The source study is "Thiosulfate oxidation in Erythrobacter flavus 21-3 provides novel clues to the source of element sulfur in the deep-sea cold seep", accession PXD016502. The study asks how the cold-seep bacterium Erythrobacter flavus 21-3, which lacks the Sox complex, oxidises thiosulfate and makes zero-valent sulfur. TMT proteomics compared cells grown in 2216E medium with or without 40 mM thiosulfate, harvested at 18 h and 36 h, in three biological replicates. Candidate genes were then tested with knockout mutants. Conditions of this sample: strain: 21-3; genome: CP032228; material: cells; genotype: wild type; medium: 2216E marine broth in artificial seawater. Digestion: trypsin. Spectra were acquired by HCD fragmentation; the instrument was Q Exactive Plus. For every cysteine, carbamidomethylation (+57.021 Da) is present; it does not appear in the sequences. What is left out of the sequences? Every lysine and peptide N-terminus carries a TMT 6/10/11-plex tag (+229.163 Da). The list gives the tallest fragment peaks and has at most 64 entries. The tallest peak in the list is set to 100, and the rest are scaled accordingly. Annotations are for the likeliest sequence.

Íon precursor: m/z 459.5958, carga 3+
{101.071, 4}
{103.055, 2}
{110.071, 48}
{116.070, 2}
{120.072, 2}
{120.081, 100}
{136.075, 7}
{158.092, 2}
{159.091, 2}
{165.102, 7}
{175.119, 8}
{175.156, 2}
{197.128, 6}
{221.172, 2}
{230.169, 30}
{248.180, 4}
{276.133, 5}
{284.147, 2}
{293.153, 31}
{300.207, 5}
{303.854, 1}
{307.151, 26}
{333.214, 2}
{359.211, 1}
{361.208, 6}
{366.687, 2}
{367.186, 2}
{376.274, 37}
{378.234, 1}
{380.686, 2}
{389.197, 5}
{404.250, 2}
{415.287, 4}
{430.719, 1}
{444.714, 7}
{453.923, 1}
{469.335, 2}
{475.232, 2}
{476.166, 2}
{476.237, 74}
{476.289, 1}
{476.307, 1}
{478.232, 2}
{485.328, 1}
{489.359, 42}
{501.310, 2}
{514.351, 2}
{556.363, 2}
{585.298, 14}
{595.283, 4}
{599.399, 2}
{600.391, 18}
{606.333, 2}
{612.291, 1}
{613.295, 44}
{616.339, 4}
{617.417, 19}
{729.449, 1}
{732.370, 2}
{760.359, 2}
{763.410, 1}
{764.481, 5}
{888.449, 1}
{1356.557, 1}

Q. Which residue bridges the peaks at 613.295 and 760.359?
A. The gap is 147.064, which matches phenylalanine (F), residue mass 147.068.

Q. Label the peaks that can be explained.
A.
m/z 120.08: Imm-F
m/z 476.24: b2
m/z 110.07: Imm-H
m/z 613.30: b3
m/z 489.36: y2
m/z 376.27: y1
m/z 230.17: intact tag
m/z 307.15: b3²⁺
m/z 617.42: y3
m/z 600.39: y3-NH3
m/z 585.30: a3
m/z 444.71: b5²⁺
m/z 361.21: b1
m/z 276.13: int FQ
m/z 764.48: y4
m/z 595.28: b3-H2O
m/z 101.07: Imm-Q
m/z 380.69: b4²⁺
m/z 732.37: a4
m/z 760.36: b4
m/z 333.21: a1
m/z 453.92: precursor-NH3³⁺

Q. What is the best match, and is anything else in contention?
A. MDHFQLK
Probability correct: 99%